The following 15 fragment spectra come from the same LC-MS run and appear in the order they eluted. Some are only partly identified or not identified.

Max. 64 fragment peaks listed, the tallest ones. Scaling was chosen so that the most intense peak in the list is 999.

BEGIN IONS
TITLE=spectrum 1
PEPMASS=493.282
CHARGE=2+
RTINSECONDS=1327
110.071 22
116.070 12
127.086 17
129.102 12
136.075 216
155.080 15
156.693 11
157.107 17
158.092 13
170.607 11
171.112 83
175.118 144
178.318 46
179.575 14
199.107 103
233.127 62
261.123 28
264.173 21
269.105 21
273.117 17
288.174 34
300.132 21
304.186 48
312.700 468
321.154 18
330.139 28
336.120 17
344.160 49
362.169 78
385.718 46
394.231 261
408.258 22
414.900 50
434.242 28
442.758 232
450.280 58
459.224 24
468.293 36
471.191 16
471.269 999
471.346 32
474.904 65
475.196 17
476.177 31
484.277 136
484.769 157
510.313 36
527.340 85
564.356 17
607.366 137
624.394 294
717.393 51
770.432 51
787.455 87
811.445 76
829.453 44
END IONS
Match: TPYPPVRR
Match confidence: 0.75
Alternative assignments: other - 0.25
Measured neutral mass: 984.549 Da
Ions assigned:
136.08	imm(Y)
157.11	y1-H2O
158.09	y1-NH3
171.11	a2
175.12	y1
199.11	b2
233.13	int(PY-CO)
261.12	int(PY)
264.17	y4++
304.19	y5-NH3++
312.70	y5++
344.16	b3-H2O
362.17	b3
385.72	y6-NH3++
394.23	y6++
434.24	y7-NH3++
442.76	y7++
450.28	int(PPVR)
459.22	b4
484.28	parent-H2O++
484.77	parent-NH3++
510.31	y4-NH3
527.34	y4
607.37	y5-NH3
624.39	y5
770.43	y6-NH3
787.46	y6
811.45	b7

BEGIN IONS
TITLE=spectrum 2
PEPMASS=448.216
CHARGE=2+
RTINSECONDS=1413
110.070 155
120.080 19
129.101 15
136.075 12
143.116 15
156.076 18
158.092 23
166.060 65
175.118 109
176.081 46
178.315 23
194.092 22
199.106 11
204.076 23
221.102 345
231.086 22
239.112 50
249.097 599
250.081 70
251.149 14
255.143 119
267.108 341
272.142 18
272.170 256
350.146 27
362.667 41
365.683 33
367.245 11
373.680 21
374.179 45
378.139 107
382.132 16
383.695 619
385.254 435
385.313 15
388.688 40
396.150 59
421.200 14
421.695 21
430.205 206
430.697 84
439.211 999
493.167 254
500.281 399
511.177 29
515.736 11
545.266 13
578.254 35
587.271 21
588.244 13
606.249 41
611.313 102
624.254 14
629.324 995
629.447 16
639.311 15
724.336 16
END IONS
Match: none found
Measured neutral mass: 894.417 Da

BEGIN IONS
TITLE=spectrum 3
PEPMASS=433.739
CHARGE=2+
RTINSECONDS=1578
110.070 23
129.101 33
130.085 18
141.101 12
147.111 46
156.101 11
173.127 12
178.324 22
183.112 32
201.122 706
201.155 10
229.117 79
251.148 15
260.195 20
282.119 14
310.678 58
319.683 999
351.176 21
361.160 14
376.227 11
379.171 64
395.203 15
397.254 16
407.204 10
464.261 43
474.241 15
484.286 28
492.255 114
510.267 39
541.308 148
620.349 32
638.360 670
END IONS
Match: DLPGSHLK
Match confidence: 0.99
Alternative assignments: n/a
Mods: none | Formula: C38H63N11O12 | Explained intensity: 93% | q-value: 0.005 | Measured neutral mass: 865.463 Da
Ions assigned:
110.07	imm(H)
129.10	y1-H2O
130.09	y1-NH3
147.11	y1
201.12	a2
229.12	b2
251.15	int(HL)
260.20	y2
282.12	int(GSH)
310.68	y6-H2O++
319.68	y6++
376.23	y7++
379.17	int(PGSH)
395.20	int(GSHL)
397.25	y3
484.29	y4
492.26	int(PGSHL)
541.31	y5
620.35	y6-H2O
638.36	y6

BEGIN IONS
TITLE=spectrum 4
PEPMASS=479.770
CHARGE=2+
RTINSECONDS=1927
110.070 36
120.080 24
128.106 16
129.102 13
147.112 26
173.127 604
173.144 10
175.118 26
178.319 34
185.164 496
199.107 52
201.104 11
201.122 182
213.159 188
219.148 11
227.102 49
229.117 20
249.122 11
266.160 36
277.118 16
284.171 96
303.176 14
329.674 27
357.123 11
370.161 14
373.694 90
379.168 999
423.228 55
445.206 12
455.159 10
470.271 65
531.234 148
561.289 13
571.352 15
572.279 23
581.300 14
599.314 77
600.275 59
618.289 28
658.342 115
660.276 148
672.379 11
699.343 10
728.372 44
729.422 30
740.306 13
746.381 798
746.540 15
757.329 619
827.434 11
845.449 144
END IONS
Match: IVFESVHK
Match confidence: 0.95
Alternative assignments: n/a
Mods: none | Formula: C45H71N11O12 | Explained intensity: 40% | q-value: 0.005 | Measured neutral mass: 957.525 Da
Ions assigned:
110.07	imm(H)
120.08	imm(F)
129.10	y1-H2O
147.11	y1
185.16	a2
213.16	b2
266.16	y2-H2O
284.17	y2
373.69	y6++
423.23	y7++
470.27	y4
581.30	y5-H2O
599.31	y5
728.37	y6-H2O
746.38	y6
827.43	y7-H2O
845.45	y7

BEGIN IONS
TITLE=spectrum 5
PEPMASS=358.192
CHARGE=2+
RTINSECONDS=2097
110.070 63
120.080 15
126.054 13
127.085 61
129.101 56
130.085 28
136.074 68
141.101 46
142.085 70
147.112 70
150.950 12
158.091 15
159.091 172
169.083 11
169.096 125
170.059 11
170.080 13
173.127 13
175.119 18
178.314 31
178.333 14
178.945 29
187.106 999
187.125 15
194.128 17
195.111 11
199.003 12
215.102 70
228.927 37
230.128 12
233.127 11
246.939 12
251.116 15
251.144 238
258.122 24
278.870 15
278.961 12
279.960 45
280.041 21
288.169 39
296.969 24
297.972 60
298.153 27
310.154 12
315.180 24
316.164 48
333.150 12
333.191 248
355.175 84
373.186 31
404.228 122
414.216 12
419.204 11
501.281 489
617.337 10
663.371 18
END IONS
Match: unidentified
Measured neutral mass: 714.369 Da

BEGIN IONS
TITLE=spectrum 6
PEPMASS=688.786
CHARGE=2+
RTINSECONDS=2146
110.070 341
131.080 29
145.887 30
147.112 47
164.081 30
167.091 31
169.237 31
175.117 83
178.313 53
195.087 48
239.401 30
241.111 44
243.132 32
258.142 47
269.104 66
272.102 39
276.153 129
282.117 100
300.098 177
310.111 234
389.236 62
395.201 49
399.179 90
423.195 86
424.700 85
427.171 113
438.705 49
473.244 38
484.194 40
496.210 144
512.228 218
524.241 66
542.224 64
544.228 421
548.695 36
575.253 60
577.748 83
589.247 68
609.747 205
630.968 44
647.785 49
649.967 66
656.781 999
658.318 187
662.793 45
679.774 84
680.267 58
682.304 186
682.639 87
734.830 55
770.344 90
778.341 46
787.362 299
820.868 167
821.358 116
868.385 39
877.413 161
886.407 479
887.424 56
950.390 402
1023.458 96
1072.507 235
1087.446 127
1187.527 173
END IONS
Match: none found
Measured neutral mass: 1375.557 Da

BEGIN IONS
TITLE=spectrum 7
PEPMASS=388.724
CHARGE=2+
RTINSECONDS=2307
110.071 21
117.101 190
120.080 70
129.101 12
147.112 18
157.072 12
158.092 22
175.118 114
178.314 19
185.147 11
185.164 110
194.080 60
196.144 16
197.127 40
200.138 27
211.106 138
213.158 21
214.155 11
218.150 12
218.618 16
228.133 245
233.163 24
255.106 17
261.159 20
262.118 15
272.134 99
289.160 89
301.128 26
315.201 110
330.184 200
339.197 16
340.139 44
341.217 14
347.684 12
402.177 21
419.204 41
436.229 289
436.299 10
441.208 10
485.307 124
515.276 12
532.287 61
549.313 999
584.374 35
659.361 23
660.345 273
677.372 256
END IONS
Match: unidentified
Measured neutral mass: 775.433 Da

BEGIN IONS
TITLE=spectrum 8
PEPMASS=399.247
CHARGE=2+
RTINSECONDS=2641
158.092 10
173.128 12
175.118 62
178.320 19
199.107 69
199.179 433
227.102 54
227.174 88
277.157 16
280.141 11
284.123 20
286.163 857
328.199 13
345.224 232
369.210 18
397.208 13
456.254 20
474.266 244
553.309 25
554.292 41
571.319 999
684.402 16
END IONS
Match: LLPEGLR
Match confidence: 0.90
Alternative assignments: n/a
Mods: none | Formula: C36H64N10O10 | Explained intensity: 98% | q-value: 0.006 | Measured neutral mass: 796.479 Da
Ions assigned:
158.09	y1-NH3
175.12	y1
199.11	int(PE-CO)
199.18	a2
227.10	int(PE)
227.17	b2
277.16	y5-H2O++
284.12	int(PEG)
286.16	y5++
328.20	y3-NH3
345.22	y3
397.21	int(LPEG)
456.25	y4-H2O
474.27	y4
553.31	y5-H2O
554.29	y5-NH3
571.32	y5
684.40	y6

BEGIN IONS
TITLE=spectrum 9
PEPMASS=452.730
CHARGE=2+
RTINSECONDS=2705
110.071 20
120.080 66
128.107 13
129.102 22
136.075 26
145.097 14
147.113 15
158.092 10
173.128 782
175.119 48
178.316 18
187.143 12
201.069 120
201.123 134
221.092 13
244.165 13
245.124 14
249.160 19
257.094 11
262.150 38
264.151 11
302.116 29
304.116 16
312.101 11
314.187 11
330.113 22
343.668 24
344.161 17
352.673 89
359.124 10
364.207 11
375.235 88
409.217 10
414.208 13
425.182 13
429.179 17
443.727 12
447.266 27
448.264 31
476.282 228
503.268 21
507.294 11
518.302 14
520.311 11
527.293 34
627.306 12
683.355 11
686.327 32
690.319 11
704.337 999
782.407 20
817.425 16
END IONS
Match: SLNSQMPK
Match confidence: 0.50
Alternative assignments: other - 0.50
Measured neutral mass: 903.445 Da
Ions assigned:
129.10	y1-H2O
147.11	y1
173.13	a2
201.12	b2
244.17	y2
343.67	y6-H2O++
344.16	y6-NH3++
352.67	y6++
409.22	y7++
443.73	parent-H2O++
503.27	y4
686.33	y6-H2O
704.34	y6
817.43	y7

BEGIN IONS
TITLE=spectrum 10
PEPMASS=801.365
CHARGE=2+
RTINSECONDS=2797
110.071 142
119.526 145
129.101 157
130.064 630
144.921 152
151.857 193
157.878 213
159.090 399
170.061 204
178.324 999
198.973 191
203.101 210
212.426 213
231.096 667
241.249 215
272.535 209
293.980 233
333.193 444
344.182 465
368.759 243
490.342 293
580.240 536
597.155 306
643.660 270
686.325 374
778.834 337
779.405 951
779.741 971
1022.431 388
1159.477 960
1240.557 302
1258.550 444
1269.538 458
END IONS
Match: none found
Measured neutral mass: 1600.715 Da

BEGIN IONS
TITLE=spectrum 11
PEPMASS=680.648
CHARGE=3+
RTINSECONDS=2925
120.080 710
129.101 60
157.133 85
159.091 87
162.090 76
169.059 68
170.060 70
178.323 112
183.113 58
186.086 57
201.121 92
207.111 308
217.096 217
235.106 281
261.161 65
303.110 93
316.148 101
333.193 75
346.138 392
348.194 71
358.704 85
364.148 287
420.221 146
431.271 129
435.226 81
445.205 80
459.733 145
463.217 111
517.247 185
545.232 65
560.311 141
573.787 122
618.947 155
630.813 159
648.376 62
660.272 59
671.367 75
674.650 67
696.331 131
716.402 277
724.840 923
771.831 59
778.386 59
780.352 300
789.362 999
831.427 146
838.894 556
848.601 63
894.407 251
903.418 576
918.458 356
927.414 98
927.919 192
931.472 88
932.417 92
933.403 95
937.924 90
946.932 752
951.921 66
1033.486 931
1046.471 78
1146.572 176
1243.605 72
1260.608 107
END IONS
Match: no peptide assigned
Measured neutral mass: 2038.922 Da

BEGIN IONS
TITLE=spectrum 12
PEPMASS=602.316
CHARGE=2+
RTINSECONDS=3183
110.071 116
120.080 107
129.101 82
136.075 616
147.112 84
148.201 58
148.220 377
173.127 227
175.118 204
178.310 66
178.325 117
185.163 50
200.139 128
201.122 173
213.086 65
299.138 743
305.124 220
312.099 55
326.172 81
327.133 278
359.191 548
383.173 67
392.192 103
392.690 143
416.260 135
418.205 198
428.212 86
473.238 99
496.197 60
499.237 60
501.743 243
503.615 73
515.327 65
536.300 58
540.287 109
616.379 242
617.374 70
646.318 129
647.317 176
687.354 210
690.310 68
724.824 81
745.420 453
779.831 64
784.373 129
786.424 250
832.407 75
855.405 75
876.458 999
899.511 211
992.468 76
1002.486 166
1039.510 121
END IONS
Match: unknown
Measured neutral mass: 1202.617 Da
Seems to contain ions of: YYMETVLQR (2+, m/z 601.80): y1 175.12, b2 327.13, y3 416.26, y4 515.33, y5 616.38, y6 745.42, y7 876.46

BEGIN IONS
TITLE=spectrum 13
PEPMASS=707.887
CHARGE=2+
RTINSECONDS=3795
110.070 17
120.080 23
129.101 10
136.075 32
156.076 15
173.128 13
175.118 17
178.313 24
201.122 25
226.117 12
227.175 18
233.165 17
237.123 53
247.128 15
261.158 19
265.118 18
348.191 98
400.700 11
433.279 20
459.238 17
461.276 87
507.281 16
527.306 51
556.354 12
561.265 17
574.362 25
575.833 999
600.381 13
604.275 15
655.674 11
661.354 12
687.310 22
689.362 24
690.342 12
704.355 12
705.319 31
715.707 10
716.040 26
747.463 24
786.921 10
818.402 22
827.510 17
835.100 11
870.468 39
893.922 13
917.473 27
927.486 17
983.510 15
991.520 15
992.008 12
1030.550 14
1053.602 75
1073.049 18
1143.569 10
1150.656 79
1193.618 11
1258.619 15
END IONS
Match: TYPPEQVVNLVR
Match confidence: 0.75
Alternative assignments: other - 0.25
Measured neutral mass: 1413.759 Da
Ions assigned:
136.08	imm(Y)
175.12	y1
237.12	a2
265.12	b2
527.31	y9++
575.83	y10++
600.38	y5
827.51	y7
1053.60	y9
1150.66	y10

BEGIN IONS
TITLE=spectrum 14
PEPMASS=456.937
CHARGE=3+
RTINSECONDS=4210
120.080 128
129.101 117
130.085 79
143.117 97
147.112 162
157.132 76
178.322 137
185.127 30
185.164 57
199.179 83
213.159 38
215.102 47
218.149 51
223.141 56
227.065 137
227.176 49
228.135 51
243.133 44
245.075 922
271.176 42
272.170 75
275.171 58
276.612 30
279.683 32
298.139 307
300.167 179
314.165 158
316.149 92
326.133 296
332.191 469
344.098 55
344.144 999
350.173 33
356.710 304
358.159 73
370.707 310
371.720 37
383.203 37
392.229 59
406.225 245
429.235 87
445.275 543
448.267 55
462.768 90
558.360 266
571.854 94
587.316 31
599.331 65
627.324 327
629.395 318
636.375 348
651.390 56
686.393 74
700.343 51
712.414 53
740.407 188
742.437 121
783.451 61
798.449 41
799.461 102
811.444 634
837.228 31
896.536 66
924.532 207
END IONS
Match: not identified
Measured neutral mass: 1367.789 Da

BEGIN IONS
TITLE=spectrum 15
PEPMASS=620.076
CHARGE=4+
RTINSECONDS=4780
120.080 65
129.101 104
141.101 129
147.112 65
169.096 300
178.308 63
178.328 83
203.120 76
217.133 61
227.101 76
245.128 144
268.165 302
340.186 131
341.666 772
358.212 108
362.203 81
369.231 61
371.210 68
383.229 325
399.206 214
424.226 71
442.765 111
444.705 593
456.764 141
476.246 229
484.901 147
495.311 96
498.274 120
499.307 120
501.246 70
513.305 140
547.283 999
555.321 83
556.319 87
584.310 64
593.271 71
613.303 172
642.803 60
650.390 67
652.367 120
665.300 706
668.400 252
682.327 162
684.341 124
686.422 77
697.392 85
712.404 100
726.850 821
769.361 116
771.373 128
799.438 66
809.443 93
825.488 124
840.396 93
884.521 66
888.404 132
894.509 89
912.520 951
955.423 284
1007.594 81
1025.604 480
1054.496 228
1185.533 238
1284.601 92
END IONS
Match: unknown
Measured neutral mass: 2476.275 Da
Seems to contain ions of: ISKPELPFLPAVMVDASHANSQK (4+, m/z 620.58): y1 147.11, y3 362.20, y4 476.25, y5 547.28, b6 668.40, y6 684.34, y7 771.37, b8 912.52, b9 1025.60

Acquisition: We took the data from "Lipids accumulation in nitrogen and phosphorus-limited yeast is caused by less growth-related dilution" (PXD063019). The study's record names Yarrowia lipolytica and Rhodotorula toruloides. The study tests whether lipid accumulation in nitrogen- or phosphorus-limited oleaginous yeasts comes from higher lipid biosynthetic flux or from less dilution by growth, using 13C-glucose tracing and quantitative proteomics in Rhodotorula toruloides and Yarrowia lipolytica. These runs are label-free, absolute-quantification proteomics of R. toruloides lysate spiked with the UPS2 standard and fractionated by reverse-phase HPLC. Experimental condition: strain: IFO0880; material: cells; method: label-free data-dependent acquisition, Orbitrap Fusion Lumos. Peptides were generated by digestion with trypsin. Acquired with HCD fragmentation.